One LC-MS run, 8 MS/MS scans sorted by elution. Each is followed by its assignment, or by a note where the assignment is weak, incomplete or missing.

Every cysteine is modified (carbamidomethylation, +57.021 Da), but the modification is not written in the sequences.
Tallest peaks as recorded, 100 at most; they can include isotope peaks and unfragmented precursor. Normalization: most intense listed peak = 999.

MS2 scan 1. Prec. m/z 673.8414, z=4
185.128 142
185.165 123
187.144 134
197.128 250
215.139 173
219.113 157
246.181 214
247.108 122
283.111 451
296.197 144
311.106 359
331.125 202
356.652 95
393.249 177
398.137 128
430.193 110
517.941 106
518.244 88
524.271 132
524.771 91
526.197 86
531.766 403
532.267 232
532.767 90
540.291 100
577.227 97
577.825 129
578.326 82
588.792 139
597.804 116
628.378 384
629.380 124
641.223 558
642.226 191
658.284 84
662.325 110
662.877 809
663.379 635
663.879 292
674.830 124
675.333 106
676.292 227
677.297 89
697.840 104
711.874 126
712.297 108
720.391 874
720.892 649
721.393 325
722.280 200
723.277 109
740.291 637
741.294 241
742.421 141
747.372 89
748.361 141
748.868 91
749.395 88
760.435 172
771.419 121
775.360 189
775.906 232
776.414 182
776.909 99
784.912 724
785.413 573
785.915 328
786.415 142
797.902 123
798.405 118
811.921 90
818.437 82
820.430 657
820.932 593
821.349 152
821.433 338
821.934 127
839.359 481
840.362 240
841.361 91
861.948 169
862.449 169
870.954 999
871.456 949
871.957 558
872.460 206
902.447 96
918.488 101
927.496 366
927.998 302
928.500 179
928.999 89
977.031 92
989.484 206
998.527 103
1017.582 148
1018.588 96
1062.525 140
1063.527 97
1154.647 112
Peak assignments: -
Peptide call: no reliable match
Neutral mass: 2691.336 Da

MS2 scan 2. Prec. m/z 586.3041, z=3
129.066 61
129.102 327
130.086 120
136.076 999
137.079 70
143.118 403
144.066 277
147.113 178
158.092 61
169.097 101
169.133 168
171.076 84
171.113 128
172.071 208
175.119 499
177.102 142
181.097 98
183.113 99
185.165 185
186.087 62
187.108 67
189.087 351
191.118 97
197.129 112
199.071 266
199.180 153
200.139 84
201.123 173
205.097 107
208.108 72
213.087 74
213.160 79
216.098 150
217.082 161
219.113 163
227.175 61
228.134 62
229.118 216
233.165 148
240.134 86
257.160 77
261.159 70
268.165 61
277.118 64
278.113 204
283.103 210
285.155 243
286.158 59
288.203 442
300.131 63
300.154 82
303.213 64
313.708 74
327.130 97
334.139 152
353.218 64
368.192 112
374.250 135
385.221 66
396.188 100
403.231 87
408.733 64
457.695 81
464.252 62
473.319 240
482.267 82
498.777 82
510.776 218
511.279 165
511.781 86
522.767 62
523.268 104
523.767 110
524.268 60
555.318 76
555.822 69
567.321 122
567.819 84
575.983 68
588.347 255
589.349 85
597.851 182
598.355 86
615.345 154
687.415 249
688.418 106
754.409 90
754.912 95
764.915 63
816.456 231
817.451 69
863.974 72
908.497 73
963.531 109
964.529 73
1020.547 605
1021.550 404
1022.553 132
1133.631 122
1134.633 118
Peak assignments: 147.113 y1 +K, 588.347 b5, 816.456 b7 +ID, 408.733 b7++, 129.102 y1-H2O, 130.086 y1-NH3, 464.252 b8-NH3++, 589.349 b5 isotope
Peptide call: KSKMLIDQM(+15.99)GDSIFK
Reliability: unlikely
Neutral mass: 1755.890 Da

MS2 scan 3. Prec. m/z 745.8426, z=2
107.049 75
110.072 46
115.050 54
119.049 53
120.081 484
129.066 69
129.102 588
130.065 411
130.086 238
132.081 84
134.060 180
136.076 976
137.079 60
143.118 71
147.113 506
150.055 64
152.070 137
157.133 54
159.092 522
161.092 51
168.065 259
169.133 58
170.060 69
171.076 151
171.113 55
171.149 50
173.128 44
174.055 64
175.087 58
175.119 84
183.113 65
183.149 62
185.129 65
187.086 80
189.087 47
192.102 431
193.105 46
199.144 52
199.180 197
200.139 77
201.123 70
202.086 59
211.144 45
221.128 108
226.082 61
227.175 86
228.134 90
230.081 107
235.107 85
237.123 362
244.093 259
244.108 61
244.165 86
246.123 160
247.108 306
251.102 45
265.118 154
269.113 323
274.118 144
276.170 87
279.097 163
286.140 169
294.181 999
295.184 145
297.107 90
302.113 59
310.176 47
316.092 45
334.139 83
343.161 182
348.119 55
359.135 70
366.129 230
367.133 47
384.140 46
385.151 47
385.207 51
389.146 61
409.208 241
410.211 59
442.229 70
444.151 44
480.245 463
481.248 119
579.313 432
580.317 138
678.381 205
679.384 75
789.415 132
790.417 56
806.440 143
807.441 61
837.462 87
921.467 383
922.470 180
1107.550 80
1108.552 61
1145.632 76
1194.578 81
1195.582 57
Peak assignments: -
Peptide call: unassigned
Neutral mass: 1489.671 Da

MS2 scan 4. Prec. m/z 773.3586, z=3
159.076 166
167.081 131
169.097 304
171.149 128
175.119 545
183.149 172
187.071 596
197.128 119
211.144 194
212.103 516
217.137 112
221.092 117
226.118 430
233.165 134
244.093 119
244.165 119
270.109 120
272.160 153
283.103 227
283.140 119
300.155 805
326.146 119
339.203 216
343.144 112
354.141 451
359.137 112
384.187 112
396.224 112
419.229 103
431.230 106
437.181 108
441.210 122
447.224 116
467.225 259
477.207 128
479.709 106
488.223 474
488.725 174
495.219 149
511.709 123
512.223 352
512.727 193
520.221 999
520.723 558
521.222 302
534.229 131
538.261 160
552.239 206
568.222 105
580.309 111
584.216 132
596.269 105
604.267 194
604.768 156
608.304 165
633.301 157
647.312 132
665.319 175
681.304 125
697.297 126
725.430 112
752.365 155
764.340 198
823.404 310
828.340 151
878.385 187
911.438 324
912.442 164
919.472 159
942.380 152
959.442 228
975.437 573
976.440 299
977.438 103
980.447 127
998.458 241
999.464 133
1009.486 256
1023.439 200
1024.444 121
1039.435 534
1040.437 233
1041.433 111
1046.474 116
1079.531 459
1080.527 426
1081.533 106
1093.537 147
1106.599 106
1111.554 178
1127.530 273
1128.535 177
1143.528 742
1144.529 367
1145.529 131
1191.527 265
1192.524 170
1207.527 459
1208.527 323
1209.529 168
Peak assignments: -
Peptide call: unidentified
Neutral mass: 2317.054 Da

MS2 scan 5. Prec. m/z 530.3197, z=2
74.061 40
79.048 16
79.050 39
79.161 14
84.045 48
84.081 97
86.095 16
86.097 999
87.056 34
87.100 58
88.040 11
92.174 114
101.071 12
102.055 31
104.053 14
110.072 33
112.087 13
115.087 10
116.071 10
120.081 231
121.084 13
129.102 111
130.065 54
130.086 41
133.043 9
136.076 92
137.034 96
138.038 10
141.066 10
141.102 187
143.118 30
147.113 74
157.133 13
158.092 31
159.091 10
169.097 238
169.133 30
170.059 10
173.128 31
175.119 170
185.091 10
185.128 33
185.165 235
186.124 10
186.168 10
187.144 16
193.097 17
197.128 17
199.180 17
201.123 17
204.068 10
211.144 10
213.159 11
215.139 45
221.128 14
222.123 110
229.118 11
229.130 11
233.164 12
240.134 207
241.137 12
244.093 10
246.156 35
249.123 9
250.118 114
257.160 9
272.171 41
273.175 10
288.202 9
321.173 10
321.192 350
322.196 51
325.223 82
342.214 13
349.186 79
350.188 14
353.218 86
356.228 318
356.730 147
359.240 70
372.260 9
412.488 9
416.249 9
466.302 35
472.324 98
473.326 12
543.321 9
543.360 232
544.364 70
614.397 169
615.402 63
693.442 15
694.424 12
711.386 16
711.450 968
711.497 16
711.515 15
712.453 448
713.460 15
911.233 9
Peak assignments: -
Peptide call: none found
Neutral mass: 1058.625 Da

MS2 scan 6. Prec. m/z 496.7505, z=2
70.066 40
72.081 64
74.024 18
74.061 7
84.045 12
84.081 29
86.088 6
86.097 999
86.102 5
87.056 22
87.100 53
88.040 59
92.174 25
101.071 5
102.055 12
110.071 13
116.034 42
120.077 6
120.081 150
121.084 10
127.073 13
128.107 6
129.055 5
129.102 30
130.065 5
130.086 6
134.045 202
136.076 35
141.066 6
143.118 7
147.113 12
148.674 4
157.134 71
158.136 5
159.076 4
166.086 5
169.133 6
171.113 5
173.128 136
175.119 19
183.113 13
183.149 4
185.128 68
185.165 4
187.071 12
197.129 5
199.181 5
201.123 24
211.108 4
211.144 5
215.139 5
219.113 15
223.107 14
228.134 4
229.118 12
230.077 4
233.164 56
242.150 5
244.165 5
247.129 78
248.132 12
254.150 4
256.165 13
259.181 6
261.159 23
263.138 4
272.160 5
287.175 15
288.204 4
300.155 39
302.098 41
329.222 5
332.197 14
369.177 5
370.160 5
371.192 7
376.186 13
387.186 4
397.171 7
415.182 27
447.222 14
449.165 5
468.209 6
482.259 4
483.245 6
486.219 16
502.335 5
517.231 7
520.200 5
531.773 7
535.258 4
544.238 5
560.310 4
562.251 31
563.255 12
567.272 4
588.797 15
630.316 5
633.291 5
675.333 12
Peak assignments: -
Peptide call: unknown
Neutral mass: 991.486 Da

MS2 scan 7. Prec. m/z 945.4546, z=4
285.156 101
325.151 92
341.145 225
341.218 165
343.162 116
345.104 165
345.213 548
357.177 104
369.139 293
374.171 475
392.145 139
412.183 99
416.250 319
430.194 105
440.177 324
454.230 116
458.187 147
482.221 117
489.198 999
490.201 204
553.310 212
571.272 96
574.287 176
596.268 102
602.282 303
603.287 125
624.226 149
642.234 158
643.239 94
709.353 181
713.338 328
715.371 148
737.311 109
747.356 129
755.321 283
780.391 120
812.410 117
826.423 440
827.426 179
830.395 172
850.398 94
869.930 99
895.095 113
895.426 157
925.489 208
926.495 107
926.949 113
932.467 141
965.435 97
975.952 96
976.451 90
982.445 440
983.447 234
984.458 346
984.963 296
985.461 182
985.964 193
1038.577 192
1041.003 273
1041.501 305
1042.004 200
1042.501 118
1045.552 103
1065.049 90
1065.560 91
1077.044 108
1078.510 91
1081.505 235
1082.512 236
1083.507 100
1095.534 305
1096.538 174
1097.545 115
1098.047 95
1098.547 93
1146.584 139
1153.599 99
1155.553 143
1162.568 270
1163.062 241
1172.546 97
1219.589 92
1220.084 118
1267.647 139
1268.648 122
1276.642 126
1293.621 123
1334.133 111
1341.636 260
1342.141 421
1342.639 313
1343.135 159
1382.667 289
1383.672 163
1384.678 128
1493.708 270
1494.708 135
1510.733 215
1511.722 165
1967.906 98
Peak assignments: -
Peptide call: no reliable match
Neutral mass: 3777.789 Da

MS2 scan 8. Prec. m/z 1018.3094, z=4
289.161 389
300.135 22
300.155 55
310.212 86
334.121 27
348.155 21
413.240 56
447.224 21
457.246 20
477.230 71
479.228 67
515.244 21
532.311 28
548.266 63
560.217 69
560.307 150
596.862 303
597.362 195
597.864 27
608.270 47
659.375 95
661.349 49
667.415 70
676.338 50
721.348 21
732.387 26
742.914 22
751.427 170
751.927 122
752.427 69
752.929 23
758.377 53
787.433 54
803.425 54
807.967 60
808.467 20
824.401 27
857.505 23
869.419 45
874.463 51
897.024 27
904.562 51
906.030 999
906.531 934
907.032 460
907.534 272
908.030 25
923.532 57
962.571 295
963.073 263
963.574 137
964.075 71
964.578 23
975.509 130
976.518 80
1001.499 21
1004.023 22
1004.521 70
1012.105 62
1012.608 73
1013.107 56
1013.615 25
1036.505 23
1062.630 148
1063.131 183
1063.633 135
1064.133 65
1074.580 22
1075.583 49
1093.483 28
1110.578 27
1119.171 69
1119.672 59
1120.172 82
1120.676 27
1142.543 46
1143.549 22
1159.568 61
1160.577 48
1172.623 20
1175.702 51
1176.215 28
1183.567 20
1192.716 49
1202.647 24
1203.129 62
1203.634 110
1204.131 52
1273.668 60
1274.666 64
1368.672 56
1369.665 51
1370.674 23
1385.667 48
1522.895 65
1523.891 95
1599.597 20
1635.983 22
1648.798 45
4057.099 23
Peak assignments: -
Peptide call: no reliable match
Neutral mass: 4069.208 Da

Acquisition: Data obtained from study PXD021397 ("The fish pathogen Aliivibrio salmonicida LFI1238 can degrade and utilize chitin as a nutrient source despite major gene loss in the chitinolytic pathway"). Source species: Aliivibrio salmonicida LFI1238. The study tests whether the fish pathogen Aliivibrio salmonicida LFI1238 can degrade and use chitin despite gene decay in its chitinolytic pathway. Proteomics was done on cultures grown on beta-chitin as the sole carbon source, split into supernatant, cell pellet and substrate-bound fractions, to detect the chitinase and lytic polysaccharide monooxygenases. The sample: strain: LFI1238; medium: minimal medium with 1% beta-chitin as sole carbon source; time: mid-exponential phase. Enzymatic digestion was performed using trypsin. Note that the data were acquired on Q Exactive with HCD fragmentation.